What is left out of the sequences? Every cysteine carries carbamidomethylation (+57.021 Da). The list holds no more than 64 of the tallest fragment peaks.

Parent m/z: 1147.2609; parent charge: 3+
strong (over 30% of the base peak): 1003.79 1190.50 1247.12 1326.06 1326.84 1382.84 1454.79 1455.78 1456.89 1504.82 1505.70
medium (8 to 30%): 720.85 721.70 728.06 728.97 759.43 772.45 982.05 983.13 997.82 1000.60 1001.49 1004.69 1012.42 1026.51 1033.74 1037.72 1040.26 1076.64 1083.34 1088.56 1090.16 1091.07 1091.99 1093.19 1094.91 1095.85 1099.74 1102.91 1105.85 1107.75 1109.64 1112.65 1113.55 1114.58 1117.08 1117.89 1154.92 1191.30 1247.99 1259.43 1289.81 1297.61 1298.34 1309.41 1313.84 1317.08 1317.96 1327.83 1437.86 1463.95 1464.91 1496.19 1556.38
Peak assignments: y6 759.43; y8 +IQ 1000.60; y9 +V 1099.74; y12 +PEE 1454.79; y18²⁺ 1033.74; y19²⁺ +N[Deamidated] 1091.07; y22²⁺ +AGA 1190.50; y23²⁺ +L 1247.12; y24²⁺ +T 1297.61; y25²⁺ +G 1326.06; y26²⁺ +I 1382.84; y28²⁺ +PM[Oxidation] 1504.82; y28³⁺ 1003.79; b13 1259.43; y12²⁺ or y19³⁺ 728.06; b11-H2O or y31³⁺ 1113.55
Proposed peptides:
1. TNDTPM[Oxidation]IGTLAGAN[Deamidated]SLLNALPEEVIQHTFNLK, 55%
2. TNDTPM[Oxidation]IGTLAGANSLLN[Deamidated]ALPEEVIQHTFNLK, 25%
3. something else, 20%
Measured neutral mass: 3438.761 Da

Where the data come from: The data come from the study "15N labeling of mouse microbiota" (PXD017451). Sample conditions: organism: Mus musculus gut microbiota; material: stool; treatment: 15N-labelled diet; mixture: labelled sample plus unlabelled day 0 reference. The digesting enzyme was trypsin. Peptides were fragmented with CID and the spectra were recorded on LTQ Orbitrap Elite. Fragment masses are of low resolution, good to about 0.5 m/z.